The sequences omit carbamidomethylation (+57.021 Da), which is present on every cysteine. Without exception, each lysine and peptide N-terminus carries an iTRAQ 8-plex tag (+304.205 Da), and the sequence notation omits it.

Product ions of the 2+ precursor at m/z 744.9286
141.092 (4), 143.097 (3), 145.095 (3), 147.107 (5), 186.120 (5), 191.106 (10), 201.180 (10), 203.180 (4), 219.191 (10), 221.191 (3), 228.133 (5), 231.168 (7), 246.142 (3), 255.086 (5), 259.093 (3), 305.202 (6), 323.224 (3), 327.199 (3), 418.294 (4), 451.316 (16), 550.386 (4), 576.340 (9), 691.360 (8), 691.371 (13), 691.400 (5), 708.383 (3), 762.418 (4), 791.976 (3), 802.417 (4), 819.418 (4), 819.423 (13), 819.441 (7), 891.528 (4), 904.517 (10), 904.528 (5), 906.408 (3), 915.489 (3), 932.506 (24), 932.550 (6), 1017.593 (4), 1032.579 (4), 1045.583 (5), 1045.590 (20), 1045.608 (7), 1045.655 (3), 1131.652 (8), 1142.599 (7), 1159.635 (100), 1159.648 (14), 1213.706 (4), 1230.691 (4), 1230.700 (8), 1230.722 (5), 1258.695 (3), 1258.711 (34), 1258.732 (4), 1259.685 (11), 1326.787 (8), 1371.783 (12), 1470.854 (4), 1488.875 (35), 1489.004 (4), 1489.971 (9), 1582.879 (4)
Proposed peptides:
* RDDQILNVLV (99%)
Mods: only the fixed ones
Precursor mass error: -12.6 ppm
Explained intensity: 48%
Backbone bonds with an ion: 8 of 9
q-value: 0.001
Precursor neutral mass: 1487.843 Da
Specificity: one end was not made by the enzyme
Fragment assignments:
141.092 4 ?
143.097 3 ?
145.095 3 ?
147.107 5 ?
186.120 5 ?
191.106 10 ?
201.180 10 ?
203.180 4 ?
219.191 10 ?
221.191 3 ?
228.133 5 internal LN
231.168 7 y2
246.142 3 ?
255.086 5 ?
259.093 3 ?
305.202 6 ?
323.224 3 ?
327.199 3 internal LNV
418.294 4 ?
451.316 16 ?
550.386 4 ?
576.340 9 b2
691.360 8 ?
691.371 13 b3
691.400 5 ?
708.383 3 ?
762.418 4 ?
791.976 3 ?
802.417 4 ?
819.418 4 ?
819.423 13 b4
819.441 7 ?
891.528 4 ?
904.517 10 a5
904.528 5 ?
906.408 3 ?
915.489 3 b5-NH3
932.506 24 b5
932.550 6 ?
1017.593 4 a6
1032.579 4 ?
1045.583 5 ?
1045.590 20 b6
1045.608 7 ?
1045.655 3 ?
1131.652 8 ?
1142.599 7 b7-NH3
1159.635 100 b7
1159.648 14 ?
1213.706 4 ?
1230.691 4 ?
1230.700 8 a8
1230.722 5 ?
1258.695 3 ?
1258.711 34 b8
1258.732 4 ?
1259.685 11 ?
1326.787 8 ?
1371.783 12 b9
1470.854 4 ?
1488.875 35 ?
1489.004 4 ?
1489.971 9 ?
1582.879 4 ?

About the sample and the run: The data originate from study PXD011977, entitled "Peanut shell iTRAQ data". Origin (species): Arachis hypogaea. Conditions of this sample: run type: fraction series; material: shell; extract: high-pH reversed-phase peptide fraction; itraq channels: mixed treatment conditions. The protease here was trypsin. The mass spectrometer used for acquisition was TripleTOF 5600.